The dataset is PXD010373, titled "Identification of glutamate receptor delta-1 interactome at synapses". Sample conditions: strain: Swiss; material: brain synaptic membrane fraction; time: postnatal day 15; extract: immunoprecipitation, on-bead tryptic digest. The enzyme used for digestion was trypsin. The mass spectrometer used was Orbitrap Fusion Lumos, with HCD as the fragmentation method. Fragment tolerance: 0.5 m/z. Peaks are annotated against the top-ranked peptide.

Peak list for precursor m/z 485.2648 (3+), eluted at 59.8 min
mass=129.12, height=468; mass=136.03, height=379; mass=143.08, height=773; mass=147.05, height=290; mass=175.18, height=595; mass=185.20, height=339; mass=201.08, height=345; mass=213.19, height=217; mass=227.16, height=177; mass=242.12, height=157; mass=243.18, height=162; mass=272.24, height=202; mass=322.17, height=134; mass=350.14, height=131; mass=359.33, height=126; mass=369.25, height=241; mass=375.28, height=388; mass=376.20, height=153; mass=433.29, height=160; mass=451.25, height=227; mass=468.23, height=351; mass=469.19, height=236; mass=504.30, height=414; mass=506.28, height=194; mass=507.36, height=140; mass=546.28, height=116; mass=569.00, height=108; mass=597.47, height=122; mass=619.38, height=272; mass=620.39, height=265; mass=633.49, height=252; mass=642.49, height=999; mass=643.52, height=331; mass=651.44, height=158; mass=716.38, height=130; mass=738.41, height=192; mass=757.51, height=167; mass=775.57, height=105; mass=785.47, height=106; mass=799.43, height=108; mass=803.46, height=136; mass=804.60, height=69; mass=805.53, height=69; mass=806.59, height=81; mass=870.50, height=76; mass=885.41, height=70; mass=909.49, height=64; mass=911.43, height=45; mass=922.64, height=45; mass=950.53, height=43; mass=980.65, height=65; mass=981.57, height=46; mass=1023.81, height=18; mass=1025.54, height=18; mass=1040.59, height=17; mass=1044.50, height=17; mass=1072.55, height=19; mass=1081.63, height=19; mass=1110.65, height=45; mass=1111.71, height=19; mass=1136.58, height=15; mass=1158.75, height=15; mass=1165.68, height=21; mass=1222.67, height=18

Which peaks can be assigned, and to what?
143.08 a2, 175.18 y1, 375.28 y3, 504.30 y4, 569.00 y9++, 633.49 y10-H2O++ or y5-H2O, 642.49 y10++, 651.44 y5, 716.38 b6, 738.41 y6, 785.47 b7-H2O, 803.46 b7, 804.60 b7 isotope, 950.53 b8, 980.65 y8, 981.57 y8 isotope, 1136.58 y9

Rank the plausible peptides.
GLFRLESFESLR
Reliability: 0.99

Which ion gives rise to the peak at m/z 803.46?
Peak at m/z 803.46, assigned b7: the first 7 residues (GLFRLES), charge 1+.